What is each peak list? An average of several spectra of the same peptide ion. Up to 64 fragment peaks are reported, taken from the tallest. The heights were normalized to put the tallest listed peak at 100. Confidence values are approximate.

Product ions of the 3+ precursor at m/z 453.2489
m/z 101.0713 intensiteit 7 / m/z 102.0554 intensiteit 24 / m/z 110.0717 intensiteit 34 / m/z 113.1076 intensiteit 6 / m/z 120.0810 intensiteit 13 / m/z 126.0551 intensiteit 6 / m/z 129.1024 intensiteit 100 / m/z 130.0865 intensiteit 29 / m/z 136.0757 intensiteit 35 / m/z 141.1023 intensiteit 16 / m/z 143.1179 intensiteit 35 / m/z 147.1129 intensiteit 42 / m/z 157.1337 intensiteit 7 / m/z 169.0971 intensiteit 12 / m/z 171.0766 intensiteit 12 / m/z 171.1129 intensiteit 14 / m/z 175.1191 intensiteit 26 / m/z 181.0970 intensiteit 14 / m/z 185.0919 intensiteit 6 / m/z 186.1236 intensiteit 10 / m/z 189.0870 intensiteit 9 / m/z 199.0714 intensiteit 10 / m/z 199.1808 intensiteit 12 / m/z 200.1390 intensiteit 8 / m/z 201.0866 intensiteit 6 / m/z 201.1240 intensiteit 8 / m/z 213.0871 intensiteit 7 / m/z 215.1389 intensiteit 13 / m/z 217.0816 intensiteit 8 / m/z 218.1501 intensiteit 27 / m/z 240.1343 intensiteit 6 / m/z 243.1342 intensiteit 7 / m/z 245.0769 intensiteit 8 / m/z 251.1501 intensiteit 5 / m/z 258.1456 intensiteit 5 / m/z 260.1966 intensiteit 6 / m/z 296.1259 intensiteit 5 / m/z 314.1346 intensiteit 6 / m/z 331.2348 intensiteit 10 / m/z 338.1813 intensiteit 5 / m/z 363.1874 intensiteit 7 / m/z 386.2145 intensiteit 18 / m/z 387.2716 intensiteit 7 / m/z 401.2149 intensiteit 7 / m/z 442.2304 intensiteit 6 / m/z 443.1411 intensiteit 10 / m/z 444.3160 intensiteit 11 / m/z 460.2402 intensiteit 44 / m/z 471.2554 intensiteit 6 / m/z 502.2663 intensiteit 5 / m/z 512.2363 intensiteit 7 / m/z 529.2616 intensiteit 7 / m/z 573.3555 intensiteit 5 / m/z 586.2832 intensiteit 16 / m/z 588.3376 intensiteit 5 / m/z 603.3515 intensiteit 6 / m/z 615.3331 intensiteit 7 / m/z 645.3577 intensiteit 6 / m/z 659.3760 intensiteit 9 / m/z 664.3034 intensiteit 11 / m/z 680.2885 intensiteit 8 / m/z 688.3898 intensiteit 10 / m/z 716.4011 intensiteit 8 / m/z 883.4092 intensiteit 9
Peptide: [+57.0215]-KGLDDLAKPSEK
Assignment confidence: moderate
Other candidates: KGLD[+57.0215]DLAKPSEK (very low); K[+57.0215]GLDDLAKPSEK (very low); KGLDDLAK[+57.0215]PSEK (very low)
From protein: Pyruvate dehydrogenase [ubiquinone] (poxB, P07003)
Species: Escherichia coli
What each peak is, taking the likeliest candidate: y1 at 147.1129; y3 at 363.1874; y4 at 460.2402; y5 at 588.3376; y6 at 659.3760; b1 at 186.1236; b4 at 471.2554; b5 at 586.2832; y1-H2O at 129.1024; y1-NH3 at 130.0865; y2-H2O at 258.1456; y4-H2O at 442.2304; int PSE-H2O at 296.1259; int PSE at 314.1346; imm. E at 102.0554

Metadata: Sample source (organism): Escherichia coli. Fragmentation was done with HCD.